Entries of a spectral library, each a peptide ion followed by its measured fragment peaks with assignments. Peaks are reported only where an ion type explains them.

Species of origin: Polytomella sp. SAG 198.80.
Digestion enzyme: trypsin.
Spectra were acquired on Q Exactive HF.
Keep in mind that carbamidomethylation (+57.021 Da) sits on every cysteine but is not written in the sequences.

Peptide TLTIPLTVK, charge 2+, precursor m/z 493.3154
771.49;52[y7] 670.45;8[y6] 557.36;100[y5] 539.36;6[y5-H2O] 460.31;6[y4] 411.26;6[b4-H2O] 347.23;8[y3] 312.19;12[internal-TIP]
294.18;7[internal-TIP-H2O] 215.14;17[b2] 211.14;4[internal-IP] 201.12;5[internal-TV] 197.13;5[b2-H2O] 187.14;40[a2] 147.11;7[y1] 129.10;9[y1-H2O]
Est. probability: 0.99

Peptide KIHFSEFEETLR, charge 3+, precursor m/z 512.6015
794.40;63[y6] 742.39;15[b6] 647.33;100[y5] 629.32;37[y5-H2O] 518.29;69[y4] 501.21;8[internal-HFSE] 389.25;23[y3] 288.20;19[y2]
285.14;6[internal-HF] 175.12;21[y1] 120.08;30[F immonium] 110.07;8[H immonium]
Est. probability: 0.99

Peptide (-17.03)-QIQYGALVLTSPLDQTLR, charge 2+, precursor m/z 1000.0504
1143.63;100[y10] 1030.55;59[y9] 929.49;34[y8] 842.48;40[y7] 757.39;20[b7] 644.30;47[b6] 573.26;63[b5] 517.31;13[y4]
516.24;13[b4] 488.25;4[a4] 353.18;20[b3] 345.14;2[internal-DQT] 327.13;2[internal-DQT-H2O] 325.19;2[a3] 292.13;2[internal-QY] 242.15;3[internal-IQ]
225.12;2[b2] 175.12;2[y1] 136.08;3[Y immonium]
Est. probability: 0.99

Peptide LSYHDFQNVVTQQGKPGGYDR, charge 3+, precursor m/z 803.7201
1305.66;28[y12] 1206.58;85[y11] 1104.51;68[b9] 1087.50;22[b9-NH3] 1005.43;59[b8] 977.48;34[y9] 960.45;7[y9-NH3] 946.44;6[y17-NH3^2]
891.40;23[b7] 849.42;64[y8] 792.39;9[y7] 772.36;5[b13-NH3^2] 763.35;7[b6] 682.66;10[y18^3] 664.30;100[y6] 647.29;9[y6-NH3]
616.28;7[b5] 567.25;4[y5] 552.76;6[b9^2] 503.22;5[b8^2] 175.12;6[y1]
Est. probability: 0.99